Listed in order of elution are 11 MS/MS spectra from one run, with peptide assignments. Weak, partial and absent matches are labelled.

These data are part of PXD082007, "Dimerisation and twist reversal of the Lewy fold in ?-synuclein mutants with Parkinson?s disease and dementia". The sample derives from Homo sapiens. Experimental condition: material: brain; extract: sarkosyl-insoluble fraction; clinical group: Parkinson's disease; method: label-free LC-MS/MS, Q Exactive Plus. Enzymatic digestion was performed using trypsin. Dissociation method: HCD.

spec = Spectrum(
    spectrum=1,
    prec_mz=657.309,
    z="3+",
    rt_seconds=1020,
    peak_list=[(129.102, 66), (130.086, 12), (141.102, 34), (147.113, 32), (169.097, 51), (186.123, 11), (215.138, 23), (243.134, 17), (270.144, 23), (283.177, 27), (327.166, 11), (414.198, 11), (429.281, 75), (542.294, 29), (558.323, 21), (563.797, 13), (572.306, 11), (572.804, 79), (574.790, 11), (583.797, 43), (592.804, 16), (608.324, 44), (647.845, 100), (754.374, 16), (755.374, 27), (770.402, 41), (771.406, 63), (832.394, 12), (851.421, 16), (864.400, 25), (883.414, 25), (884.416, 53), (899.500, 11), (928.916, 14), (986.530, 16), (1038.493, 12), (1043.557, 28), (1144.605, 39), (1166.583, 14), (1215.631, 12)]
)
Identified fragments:
mz,ion
147.113,y1
851.421,y8
864.400,y16²⁺
928.916,y17²⁺
243.134,b2
129.102,y1-H2O
130.086,y1-NH3
832.394,y16-CH4SO²⁺
215.138,a2
Leading candidate: IEGTQESQM[Oxidation]VGSSSTREK 0.60

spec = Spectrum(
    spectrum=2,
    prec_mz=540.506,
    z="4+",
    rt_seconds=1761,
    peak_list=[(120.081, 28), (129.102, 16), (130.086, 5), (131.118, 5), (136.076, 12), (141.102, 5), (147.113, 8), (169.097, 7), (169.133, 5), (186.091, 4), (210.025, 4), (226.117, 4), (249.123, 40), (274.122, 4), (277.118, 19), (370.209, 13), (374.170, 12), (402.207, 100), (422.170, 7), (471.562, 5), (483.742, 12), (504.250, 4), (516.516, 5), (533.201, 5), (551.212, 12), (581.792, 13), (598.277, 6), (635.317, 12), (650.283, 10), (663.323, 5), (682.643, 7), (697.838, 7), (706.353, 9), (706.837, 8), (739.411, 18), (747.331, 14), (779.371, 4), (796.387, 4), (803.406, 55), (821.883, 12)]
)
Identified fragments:
mz,ion
147.113,y1
422.170,y3
551.212,y4
650.283,y5
747.331,y6
374.170,y6²⁺
821.883,y14²⁺
682.643,y17³⁺
274.122,b2
581.792,b10²⁺
663.323,b11²⁺
706.837,b12²⁺
471.562,b12³⁺
129.102,y1-H2O
130.086,y1-NH3
533.201,y4-H2O
697.838,b12-H2O²⁺
796.387,b14-NH3²⁺
136.076,immonium Y
Leading candidate: LC[Carbamidomethyl]DKPASPRHYSPVEC[Carbamidomethyl]DK 0.99

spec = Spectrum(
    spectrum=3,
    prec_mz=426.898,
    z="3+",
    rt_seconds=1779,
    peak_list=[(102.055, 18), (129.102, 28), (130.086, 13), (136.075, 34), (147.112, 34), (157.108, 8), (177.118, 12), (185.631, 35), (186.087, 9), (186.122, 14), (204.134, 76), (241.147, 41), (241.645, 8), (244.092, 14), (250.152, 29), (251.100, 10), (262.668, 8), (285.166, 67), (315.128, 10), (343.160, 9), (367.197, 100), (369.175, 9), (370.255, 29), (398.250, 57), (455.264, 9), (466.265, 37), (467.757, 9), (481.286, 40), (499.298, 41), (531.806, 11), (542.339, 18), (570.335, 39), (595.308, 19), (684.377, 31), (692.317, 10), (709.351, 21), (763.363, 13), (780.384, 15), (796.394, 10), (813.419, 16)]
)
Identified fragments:
mz,ion
147.112,y1
204.134,y2
367.197,y3
466.265,y4
595.308,y5
709.351,y6
780.384,y7
285.166,b2
398.250,b3
499.298,b4
250.152,b4²⁺
570.335,b5
684.377,b6
813.419,b7
129.102,y1-H2O
130.086,y1-NH3
186.122,y2-H2O
692.317,y6-NH3
763.363,y7-NH3
481.286,b4-H2O
241.147,b4-H2O²⁺
796.394,b7-NH3
370.255,a3
542.339,a5
186.087,internal-AN
244.092,internal-NE
315.128,internal-ANE
343.160,internal-NEV
102.055,immonium E
136.075,immonium Y
Leading candidate: RQITANEVYGK 0.99

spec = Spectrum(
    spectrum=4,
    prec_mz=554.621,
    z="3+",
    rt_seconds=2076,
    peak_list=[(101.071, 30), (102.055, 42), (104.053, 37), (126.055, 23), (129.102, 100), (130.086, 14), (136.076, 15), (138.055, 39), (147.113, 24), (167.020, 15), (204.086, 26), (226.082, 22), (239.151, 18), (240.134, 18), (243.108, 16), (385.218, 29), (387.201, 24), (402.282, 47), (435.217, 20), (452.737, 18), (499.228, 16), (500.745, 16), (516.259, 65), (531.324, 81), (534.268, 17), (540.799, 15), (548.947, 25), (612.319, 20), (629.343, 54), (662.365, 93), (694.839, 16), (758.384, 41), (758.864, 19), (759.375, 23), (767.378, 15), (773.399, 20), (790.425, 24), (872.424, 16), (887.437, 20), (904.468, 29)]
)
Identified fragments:
mz,ion
147.113,y1
402.282,y3
531.324,y4
662.365,y5
790.425,y6
904.468,y7
452.737,y7²⁺
767.378,y12²⁺
385.218,b3
516.259,b4
629.343,b5
758.384,b6
872.424,b7
500.745,b8²⁺
129.102,y1-H2O
130.086,y1-NH3
773.399,y6-NH3
387.201,y6-NH3²⁺
887.437,y7-NH3
694.839,y11-NH3²⁺
758.864,y12-NH3²⁺
239.151,b2-H2O
240.134,b2-NH3
499.228,b4-NH3
612.319,b5-NH3
548.947,precursor-NH3³⁺
243.108,internal-NQ
101.071,immonium Q
102.055,immonium E
104.053,immonium M
Leading candidate: KQQMLENQMEVRK 0.99

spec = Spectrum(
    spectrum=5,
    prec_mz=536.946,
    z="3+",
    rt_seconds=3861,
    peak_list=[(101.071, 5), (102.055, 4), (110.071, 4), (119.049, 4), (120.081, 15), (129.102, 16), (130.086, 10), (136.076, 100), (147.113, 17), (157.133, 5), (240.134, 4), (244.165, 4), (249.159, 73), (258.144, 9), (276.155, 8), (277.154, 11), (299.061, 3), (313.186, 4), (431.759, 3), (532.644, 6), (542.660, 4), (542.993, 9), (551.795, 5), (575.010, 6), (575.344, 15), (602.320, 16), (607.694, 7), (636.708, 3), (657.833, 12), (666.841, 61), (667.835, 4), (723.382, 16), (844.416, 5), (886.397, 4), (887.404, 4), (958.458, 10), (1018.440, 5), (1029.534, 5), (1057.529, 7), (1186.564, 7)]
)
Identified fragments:
mz,ion
147.113,y1
276.155,y2
551.795,y10²⁺
602.320,y11²⁺
666.841,y12²⁺
723.382,y13²⁺
277.154,b2
129.102,y1-H2O
130.086,y1-NH3
258.144,y2-H2O
657.833,y12-H2O²⁺
249.159,a2
102.055,immonium E
136.076,immonium Y
Leading candidate: YIETSARDAINVEK 0.90

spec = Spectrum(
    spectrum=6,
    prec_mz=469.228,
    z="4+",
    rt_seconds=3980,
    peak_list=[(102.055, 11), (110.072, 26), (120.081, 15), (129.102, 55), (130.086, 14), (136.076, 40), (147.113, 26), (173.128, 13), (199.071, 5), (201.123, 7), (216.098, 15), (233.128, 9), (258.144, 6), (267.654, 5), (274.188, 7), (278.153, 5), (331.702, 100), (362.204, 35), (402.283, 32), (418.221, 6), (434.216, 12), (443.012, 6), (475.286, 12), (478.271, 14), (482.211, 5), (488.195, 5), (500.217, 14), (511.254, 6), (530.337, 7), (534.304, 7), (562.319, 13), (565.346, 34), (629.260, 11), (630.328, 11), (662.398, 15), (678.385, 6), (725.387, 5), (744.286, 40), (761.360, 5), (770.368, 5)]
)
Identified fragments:
mz,ion
147.113,y1
362.204,y3
475.286,y4
562.319,y5
725.387,y6
129.102,y1-H2O
130.086,y1-NH3
258.144,y2-NH3
216.098,a2
102.055,immonium E
110.072,immonium H
136.076,immonium Y
Leading candidate: NEC[Carbamidomethyl]SLHIHASYSISQK 0.90

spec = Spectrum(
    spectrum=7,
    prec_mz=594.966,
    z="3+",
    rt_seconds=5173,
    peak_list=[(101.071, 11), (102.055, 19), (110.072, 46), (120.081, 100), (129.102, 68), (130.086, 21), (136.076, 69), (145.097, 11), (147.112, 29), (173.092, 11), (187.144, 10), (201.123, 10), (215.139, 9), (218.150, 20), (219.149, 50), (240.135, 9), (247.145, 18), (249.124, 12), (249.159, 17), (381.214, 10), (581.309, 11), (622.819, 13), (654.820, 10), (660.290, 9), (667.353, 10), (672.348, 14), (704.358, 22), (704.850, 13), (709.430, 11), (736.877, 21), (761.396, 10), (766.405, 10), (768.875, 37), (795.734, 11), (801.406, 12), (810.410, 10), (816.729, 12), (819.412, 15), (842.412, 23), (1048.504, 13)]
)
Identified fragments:
mz,ion
147.112,y1
218.150,y2
381.214,y3
761.396,y6
1048.504,y9
581.309,y10²⁺
654.820,y11²⁺
704.358,y12²⁺
768.875,y13²⁺
842.412,y14²⁺
247.145,b2
129.102,y1-H2O
130.086,y1-NH3
201.123,y2-NH3
622.819,y11-CH4SO²⁺
736.877,y13-CH4SO²⁺
810.410,y14-CH4SO²⁺
219.149,a2
145.097,internal-AT-CO
173.092,internal-AT
102.055,immonium E
110.072,immonium H
120.081,immonium F
136.076,immonium Y
Leading candidate: VFEVM[Oxidation]LATDRSHYAK 0.99

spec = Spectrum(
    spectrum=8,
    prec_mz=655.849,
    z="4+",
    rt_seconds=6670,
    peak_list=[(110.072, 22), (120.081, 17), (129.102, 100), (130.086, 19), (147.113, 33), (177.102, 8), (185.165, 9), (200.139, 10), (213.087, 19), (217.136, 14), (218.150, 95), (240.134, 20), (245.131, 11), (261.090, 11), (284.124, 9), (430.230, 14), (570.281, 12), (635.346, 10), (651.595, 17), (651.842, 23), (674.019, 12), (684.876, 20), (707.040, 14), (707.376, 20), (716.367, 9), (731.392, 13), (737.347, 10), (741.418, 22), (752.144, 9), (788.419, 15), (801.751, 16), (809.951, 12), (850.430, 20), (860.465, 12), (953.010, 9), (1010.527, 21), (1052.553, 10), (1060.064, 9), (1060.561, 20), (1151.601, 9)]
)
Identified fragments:
mz,ion
147.113,y1
218.150,y2
430.230,y4
635.346,y12²⁺
684.876,y13²⁺
741.418,y14²⁺
809.951,y15²⁺
860.465,y16²⁺
953.010,y18²⁺
1010.527,y19²⁺
674.019,y19³⁺
1060.064,y20²⁺
707.040,y20³⁺
788.419,y22³⁺
716.367,b6
570.281,b10²⁺
1060.561,b19²⁺
707.376,b19³⁺
801.751,b22³⁺
129.102,y1-H2O
130.086,y1-NH3
200.139,y2-H2O
240.134,b2-H2O
651.595,precursor-NH3⁴⁺
213.087,internal-PD
217.136,internal-ML-CO
245.131,internal-ML
261.090,internal-EM
284.124,internal-APD
110.072,immonium H
651.842,precursor-NH3⁴⁺ M+1
Leading candidate: KEMLVDGQTHLVLIREEAGAPDAK 0.99

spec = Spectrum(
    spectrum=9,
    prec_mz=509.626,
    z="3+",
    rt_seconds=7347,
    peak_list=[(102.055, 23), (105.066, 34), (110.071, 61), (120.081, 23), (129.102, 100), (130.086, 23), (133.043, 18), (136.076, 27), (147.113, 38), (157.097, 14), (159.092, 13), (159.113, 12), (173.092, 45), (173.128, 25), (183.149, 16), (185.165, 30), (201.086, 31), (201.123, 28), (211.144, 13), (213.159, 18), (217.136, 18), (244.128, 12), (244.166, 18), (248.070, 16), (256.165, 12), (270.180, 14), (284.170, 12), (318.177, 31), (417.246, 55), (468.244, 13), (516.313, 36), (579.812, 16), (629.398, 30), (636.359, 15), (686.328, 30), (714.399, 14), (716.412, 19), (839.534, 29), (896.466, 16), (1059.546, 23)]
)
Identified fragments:
mz,ion
147.113,y1
244.166,y2
716.412,y6
1059.546,y9
579.812,y10²⁺
636.359,y11²⁺
714.399,y13²⁺
157.097,b2
256.165,b3
130.086,y1-NH3
129.102,a2
270.180,internal-GVL
102.055,immonium E
133.043,immonium C(cam)
Leading candidate: VGVLVDEVIC[Carbamidomethyl]KAPK 0.99
Looks chimeric with: AEEDKIPLLVVGNK (3+), giving b2 201.086, y3 318.177, y4 417.246, y5 516.313, y6 629.398, y8 839.534, b8 896.466

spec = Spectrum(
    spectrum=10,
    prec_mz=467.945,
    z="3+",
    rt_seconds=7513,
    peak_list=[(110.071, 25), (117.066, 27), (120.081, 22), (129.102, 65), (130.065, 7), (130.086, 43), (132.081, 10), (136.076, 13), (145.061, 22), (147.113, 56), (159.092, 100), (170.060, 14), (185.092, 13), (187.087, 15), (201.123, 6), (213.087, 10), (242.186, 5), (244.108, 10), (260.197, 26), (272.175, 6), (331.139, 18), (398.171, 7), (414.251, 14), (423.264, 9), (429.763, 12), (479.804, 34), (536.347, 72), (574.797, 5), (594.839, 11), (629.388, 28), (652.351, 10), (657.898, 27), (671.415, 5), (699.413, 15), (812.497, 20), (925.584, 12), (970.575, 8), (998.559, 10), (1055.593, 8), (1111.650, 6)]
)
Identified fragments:
mz,ion
147.113,y1
260.197,y2
423.264,y7²⁺
479.804,y8²⁺
536.347,y9²⁺
629.388,y10²⁺
657.898,y11²⁺
145.061,b2
331.139,b3
129.102,y1-H2O
130.086,y1-NH3
242.186,y2-H2O
272.175,y5-H2O²⁺
671.415,y6-H2O
117.066,a2
244.108,internal-GW
159.092,immonium W
Leading candidate: SGWLLRQSTILK 0.99

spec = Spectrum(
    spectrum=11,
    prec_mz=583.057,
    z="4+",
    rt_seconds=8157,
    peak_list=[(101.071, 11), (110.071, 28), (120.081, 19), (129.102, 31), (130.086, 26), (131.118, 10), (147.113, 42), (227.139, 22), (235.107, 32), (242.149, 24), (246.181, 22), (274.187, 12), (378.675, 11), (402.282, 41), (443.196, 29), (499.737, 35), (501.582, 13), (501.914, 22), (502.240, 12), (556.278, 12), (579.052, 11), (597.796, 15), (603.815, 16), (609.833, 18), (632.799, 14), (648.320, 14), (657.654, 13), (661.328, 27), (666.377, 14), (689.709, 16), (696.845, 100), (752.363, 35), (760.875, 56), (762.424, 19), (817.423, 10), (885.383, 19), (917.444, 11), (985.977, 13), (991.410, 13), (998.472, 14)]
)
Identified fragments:
mz,ion
147.113,y1
246.181,y2
762.424,y6
609.833,y10²⁺
666.377,y11²⁺
689.709,y17³⁺
378.675,b6²⁺
885.383,b7
443.196,b7²⁺
998.472,b8
499.737,b8²⁺
556.278,b9²⁺
917.444,b15²⁺
985.977,b16²⁺
657.654,b16³⁺
129.102,y1-H2O
130.086,y1-NH3
597.796,b10-H2O²⁺
235.107,a2
242.149,internal-LQ
101.071,immonium Q
110.071,immonium H
120.081,immonium F
Leading candidate: DFHREAELLTNLQHEHIVK 0.99